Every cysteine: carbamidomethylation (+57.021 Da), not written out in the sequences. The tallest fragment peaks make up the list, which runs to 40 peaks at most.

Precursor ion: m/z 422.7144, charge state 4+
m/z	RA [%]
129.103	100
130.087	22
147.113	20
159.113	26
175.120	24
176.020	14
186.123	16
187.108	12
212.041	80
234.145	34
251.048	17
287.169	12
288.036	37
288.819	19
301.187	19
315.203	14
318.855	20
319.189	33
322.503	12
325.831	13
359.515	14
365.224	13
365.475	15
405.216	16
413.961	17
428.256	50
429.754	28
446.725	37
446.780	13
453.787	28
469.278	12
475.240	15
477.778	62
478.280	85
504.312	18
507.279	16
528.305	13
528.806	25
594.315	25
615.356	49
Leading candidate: DRPTREHTTSSSVSK
ID confidence: fairly high
Calculated monoisotopic mass: 1686.8285 Da
Precursor mass error: -0.0 ppm
Matched intensity: 25%
Measured neutral mass: 1686.828 Da
Order not fixed by the main ion series: D1-H7, S11-V13
Labelled peaks: y1 at 147.113 | y2 at 234.145 | y5 at 507.279 | y6 at 594.315 | b7^2 at 446.725 | y1-H2O at 129.103 | y1-NH3 at 130.087 | y3-H2O at 315.203

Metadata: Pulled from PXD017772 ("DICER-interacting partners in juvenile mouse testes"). The sample derives from Mus musculus. Sample conditions: material: testis lysate; time: 17-18 days postpartum; treatment: anti-DICER immunoprecipitation; extract: immunoprecipitate, on-bead trypsin digest. Proteins were proteolysed with trypsin. Fragmentation by HCD; spectra measured on Q Exactive HF-X.